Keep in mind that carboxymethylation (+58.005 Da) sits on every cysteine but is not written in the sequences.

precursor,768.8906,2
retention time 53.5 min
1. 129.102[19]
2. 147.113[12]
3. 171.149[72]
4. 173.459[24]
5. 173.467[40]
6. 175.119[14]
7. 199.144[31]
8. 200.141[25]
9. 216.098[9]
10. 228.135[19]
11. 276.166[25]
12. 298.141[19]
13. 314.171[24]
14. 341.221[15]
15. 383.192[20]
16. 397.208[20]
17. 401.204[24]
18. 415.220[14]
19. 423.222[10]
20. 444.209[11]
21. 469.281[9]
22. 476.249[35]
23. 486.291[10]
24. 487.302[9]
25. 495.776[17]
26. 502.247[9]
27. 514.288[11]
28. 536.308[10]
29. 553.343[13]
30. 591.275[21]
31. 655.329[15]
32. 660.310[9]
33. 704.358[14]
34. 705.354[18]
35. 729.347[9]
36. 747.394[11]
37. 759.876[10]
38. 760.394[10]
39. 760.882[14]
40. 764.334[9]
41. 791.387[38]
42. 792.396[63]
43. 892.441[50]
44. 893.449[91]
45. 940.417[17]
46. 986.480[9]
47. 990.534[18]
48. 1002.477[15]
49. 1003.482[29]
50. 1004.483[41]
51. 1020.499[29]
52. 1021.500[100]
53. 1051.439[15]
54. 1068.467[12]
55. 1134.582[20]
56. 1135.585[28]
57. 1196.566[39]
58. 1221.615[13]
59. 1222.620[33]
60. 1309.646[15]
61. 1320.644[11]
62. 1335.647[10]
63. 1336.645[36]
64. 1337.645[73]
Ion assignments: {"y1-H2O": 129.102, "y1": 147.113, "a2": 200.141, "b2": 228.135, "b3": 341.221, "y3": 423.222, "y4": 536.308, "y10++": 655.329, "y7": 940.417, "y8-NH3": 1051.439, "y8": 1068.467, "y9": 1196.566, "y10": 1309.646}
Potential peptides:
  NLIKQNCELFEK, probability 90%
Modifications: only the fixed ones; Monoisotopic mass: 1535.7654 Da; Precursor mass error: +0.8 ppm; Intensity explained: 15%; Backbone bonds with an ion: 7 of 11; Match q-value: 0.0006; Residues the ladder does not order: N1-L2, N6-E8, F10-E11
Likely interfering peptide: VVDSLQTSLDAETR (2+), giving y1 175.119, b2 199.144, y2 276.166, b3 314.171, b4 401.204, y4 476.249, b5 514.288, y5 591.275, y6 704.358, y7 791.387, y8 892.441, y9 1020.499, y12 1335.647

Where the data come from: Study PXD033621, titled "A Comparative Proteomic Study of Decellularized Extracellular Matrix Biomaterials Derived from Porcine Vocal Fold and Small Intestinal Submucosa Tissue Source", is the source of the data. Organism: Sus scrofa. Experimental condition: material: vocal fold; treatment: native (not decellularized). Proteins were cut into peptides with trypsin. Instrument: Orbitrap Fusion.